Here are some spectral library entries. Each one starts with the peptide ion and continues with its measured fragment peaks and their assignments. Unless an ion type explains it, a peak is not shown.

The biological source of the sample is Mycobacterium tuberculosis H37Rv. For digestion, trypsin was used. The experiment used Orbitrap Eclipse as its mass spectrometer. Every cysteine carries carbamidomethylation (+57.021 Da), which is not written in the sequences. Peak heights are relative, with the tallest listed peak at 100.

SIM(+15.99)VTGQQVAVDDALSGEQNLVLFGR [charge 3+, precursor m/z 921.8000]
173.127   15 "a2"
175.119   16 "y1"
201.124   16 "b2"
232.141   60 "y2"
318.181   17 "int LFG"
348.159   56 "b3"
379.210   58 "y3"
401.167   26 "int AVDD"
447.228   13 "b4"
492.294   91 "y4"
548.276   17 "b5"
591.364   42 "y5"
733.358   14 "b7"
818.492   34 "y7"
861.414   29 "b8"
946.550   35 "y8"
960.484   23 "b9"
1031.512   24 "b10"
1132.614   80 "y10"
1202.625   14 "y11-NH3"
1219.644   98 "y11"
1220.645   100 "y11 13C"
1332.729   16 "y12"
1333.727   23 "y12 13C"
Confidence in the match: fairly confident, 90%

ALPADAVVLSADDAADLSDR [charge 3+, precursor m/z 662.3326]
157.133   56 "a2"
175.119   49 "y1"
185.129   23 "b2"
284.125   38 "int PAD"
355.162   43 "int PADA"
377.178   35 "y3"
389.131   14 "int SADD"
454.231   78 "int PADAV"
490.264   75 "y4"
553.300   82 "int PADAVV"
605.291   90 "y5"
638.358   19 "b7"
676.327   100 "y6"
737.422   18 "b8"
747.366   54 "y7"
862.391   61 "y8"
977.419   77 "y9"
1048.453   50 "y10"
1135.489   76 "y11"
1248.570   33 "y12"
1347.641   15 "y13"
Confidence in the match: confident, 99%

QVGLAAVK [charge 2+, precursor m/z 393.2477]
129.102   76 "y1-H2O"
130.086   82 "y1-NH3"
147.113   98 "y1"
200.140   66 "a2"
210.124   25 "b2-H2O"
211.109   17 "b2-NH3"
228.172   12 "y2-H2O"
242.151   71 "int GLA"
246.182   82 "y2"
267.147   15 "b3-H2O"
313.189   72 "int GLAA"
317.220   29 "y3"
380.231   29 "b4-H2O"
381.217   15 "b4-NH3"
388.258   83 "y4"
451.269   85 "b5-H2O"
522.307   86 "b6-H2O"
558.365   100 "y6"
Confidence in the match: confident, 99%

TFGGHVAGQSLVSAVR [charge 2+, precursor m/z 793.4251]
110.071   6 "H immonium"
120.081   5 "F immonium"
175.119   16 "y1"
183.111   3 "int SL-H2O"
201.123   7 "int SL"
221.128   8 "a2"
237.134   5 "int HV"
249.124   3 "b2"
252.109   10 "int GGH"
294.155   2 "int GHV"
351.178   6 "int GGHV"
432.258   10 "y4"
472.231   18 "a5"
482.217   7 "b5-H2O"
500.226   25 "b5"
571.298   12 "a6"
581.283   6 "b6-H2O"
599.295   18 "b6"
612.345   11 "y12^2"
644.414   3 "y6"
669.368   6 "y14^2"
670.331   9 "b7"
742.901   3 "y15^2"
784.422   6 "precursor-H2O^2"
855.421   4 "b9"
859.496   10 "y8"
916.522   46 "y9"
987.558   100 "y10"
1086.625   46 "y11"
1223.675   4 "y12"
1337.724   7 "y14"
Confidence in the match: confident, 99%

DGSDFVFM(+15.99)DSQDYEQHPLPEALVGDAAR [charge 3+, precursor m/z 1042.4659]
120.081   15 "F immonium"
173.055   8 "b2"
175.119   11 "y1"
235.107   6 "int DF-CO"
260.088   6 "b3"
263.103   8 "int DF"
317.194   26 "y3"
357.105   17 "b4-H2O"
362.175   7 "int DFV"
375.116   28 "b4"
407.160   5 "int QDY"
489.241   11 "y5"
494.190   17 "a5"
499.771   6 "y10^2"
504.175   16 "b5-H2O"
522.186   23 "b5"
588.314   8 "y6"
621.250   13 "b6"
673.363   6 "y13^2"
772.434   11 "y8"
883.440   9 "y16^2"
940.965   8 "y17^2"
998.527   57 "y10"
1048.514   16 "y19^2"
1106.036   12 "y20^2"
1147.546   7 "y21-CH4SO^2"
1148.039   19 "y21-CH4SO^2 13C"
1179.556   8 "y21^2"
1208.666   100 "y12"
1221.076   15 "y22-CH4SO^2"
1253.072   9 "y22^2"
1345.712   18 "y13"
1346.725   19 "y13 13C"
Confidence in the match: confident, 99%